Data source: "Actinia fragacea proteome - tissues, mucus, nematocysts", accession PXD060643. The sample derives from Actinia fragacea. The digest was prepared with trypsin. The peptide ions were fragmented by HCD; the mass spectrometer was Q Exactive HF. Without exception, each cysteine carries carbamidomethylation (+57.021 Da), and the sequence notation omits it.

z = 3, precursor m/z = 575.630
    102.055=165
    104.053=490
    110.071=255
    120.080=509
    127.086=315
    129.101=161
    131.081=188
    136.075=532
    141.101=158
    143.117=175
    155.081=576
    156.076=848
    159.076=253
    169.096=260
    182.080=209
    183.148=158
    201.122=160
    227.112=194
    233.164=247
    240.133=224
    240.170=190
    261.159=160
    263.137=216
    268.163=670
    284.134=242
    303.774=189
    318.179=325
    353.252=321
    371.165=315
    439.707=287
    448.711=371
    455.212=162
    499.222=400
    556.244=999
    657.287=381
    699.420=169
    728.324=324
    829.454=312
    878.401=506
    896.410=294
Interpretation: GPLIFIGMPAATGGASGAH
Estimated probability: 99%
Competing matches: -
Elemental formula: C77H121N21O22S
Intensity explained: 80%
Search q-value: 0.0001
Source protein: chitinase (LOC116307000, A0A6P8J0J2)
Location: 272-290
Precursor neutral mass: 1723.868 Da
Residues whose order the peaks leave open: G1-P2, I4-M8, P9-A10, G14-A15
Peak annotations: 104.053 (M immonium), 110.071 (H immonium), 120.080 (F immonium), 127.086 (a2), 131.081 (internal TG-CO), 141.101 (internal PA-CO), 155.081 (b2), 156.076 (y1), 159.076 (internal TG), 169.096 (internal PA), 227.112 (y2), 233.164 (internal IF-CO), 240.133 (internal PAA), 240.170 (a3), 261.159 (internal IF), 268.163 (b3), 284.134 (y3), 318.179 (internal FIG), 371.165 (y4), 439.707 (y11-H2O(2+)), 448.711 (y11(2+)), 499.222 (y6), 556.244 (y7), 657.287 (y8), 728.324 (y9), 829.454 (b8), 878.401 (y11-H2O), 896.410 (y11)